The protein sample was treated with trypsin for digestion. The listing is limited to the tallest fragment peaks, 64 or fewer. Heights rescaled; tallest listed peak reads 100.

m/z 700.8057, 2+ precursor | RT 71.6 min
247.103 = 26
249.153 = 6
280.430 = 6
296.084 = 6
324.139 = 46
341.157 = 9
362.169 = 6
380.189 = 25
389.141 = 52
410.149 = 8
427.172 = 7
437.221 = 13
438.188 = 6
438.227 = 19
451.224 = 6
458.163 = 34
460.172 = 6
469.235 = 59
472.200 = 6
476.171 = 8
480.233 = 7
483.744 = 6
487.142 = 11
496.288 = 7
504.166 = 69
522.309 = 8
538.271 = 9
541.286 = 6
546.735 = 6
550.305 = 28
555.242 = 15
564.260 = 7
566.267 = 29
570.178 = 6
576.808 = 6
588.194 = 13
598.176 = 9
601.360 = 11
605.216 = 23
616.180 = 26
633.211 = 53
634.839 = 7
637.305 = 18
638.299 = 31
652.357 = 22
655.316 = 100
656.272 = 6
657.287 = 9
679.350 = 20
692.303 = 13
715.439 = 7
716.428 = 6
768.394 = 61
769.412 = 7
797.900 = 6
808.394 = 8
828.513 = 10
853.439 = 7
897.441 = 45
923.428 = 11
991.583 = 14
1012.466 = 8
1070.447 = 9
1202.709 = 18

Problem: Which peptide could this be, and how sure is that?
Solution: {"(-17.03)-QYNDEIWHLEA": "very strong, 99%"}

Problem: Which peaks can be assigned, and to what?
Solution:
* 655.316 = y5
* 504.166 = b4
* 768.394 = y6
* 469.235 = y4
* 633.211 = b5
* 389.141 = b3
* 897.441 = y7
* 566.267 = internal EIWH
* 550.305 = internal IWHL
* 247.103 = a2
* 616.180 = b5-17
* 380.189 = internal HLE
* 605.216 = a5
* 637.305 = y5-18
* 555.242 = y9-17(2+)
* 692.303 = precursor-17(2+)
* 487.142 = b4-17
* 1012.466 = y8
* 476.171 = a4
* 451.224 = y4-18
* 472.200 = internal NDEI
* 656.272 = b10(2+)

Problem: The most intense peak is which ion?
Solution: You are looking at y5 at m/z 655.316, which corresponds to the last 5 residues (WHLEA), charge 1+.

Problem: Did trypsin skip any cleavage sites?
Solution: No, none.

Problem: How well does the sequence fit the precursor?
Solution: Compared with the calculated m/z (700.8095), the error amounts to -5.4 ppm.

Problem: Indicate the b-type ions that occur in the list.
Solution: b3, b4, b5 and b10.